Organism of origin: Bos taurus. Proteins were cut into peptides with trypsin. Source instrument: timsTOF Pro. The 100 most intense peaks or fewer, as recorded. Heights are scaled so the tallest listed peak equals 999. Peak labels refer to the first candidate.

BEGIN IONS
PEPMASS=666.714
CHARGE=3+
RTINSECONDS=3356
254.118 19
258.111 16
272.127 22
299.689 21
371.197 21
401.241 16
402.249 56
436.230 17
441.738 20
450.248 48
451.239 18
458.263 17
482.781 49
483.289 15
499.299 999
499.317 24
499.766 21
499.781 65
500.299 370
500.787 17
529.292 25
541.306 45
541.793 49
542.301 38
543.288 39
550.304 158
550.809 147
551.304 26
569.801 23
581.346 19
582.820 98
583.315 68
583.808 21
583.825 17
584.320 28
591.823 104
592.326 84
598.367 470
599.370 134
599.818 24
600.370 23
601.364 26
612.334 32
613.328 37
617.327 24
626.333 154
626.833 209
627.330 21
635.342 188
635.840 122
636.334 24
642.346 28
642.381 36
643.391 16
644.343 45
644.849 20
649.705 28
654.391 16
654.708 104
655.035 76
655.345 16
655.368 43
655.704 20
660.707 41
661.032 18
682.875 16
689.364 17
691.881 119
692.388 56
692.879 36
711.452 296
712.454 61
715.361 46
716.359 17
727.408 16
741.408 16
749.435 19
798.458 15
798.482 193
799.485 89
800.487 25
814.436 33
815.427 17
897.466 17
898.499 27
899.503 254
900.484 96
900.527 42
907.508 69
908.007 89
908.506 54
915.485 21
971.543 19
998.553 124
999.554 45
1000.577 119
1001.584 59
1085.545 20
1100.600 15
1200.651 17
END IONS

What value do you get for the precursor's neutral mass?
(m/z − 1.00728) × 3 = 1997.120 Da.

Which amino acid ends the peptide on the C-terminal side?
Arginine [R].

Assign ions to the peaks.
- 402.25: y4
- 499.30: y5 +P
- 598.37: y6 +V
- 299.69: y6^2
- 711.45: y7 +L
- 798.48: y8 +S
- 1000.58: y10 +TT
- 907.51: y17^2
- 529.29: b5
- 642.38: b6 +I
- 450.25: b8^2 +QE
- 998.55: b9 +V
- 499.78: b9^2
- 550.30: b10^2 +T
- 1200.65: b11 +T
- 644.34: b12^2 +S
- 581.35: y6-NH3
- 898.50: y17-H2O^2
- 441.74: b8-NH3^2
- 541.31: b10-H2O^2
- 541.79: b10-NH3^2
- 591.82: b11-H2O^2
- 635.34: b12-H2O^2
- 691.88: b13-H2O^2
- 741.41: b14-H2O^2
- 660.71: parent-H2O^3
- 661.03: parent-NH3^3
- 401.24: int TSLV
- 458.26: int ISEK
- 550.81: b10^2 isotope
- 592.33: b11-H2O^2 isotope
- 599.37: y6 isotope
- 600.37: y6 2nd isotope
- 635.84: b12-H2O^2 isotope
- 644.85: b12^2 isotope
- 692.39: b13-H2O^2 isotope
- 712.45: y7 isotope
- 799.49: y8 isotope
- 800.49: y8 2nd isotope
- 908.01: y17^2 isotope
- 908.51: y17^2 2nd isotope
- 999.55: b9 isotope
- 1001.58: y10 isotope

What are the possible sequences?
AISEKIQEVTTSLVPGAVR (very strong)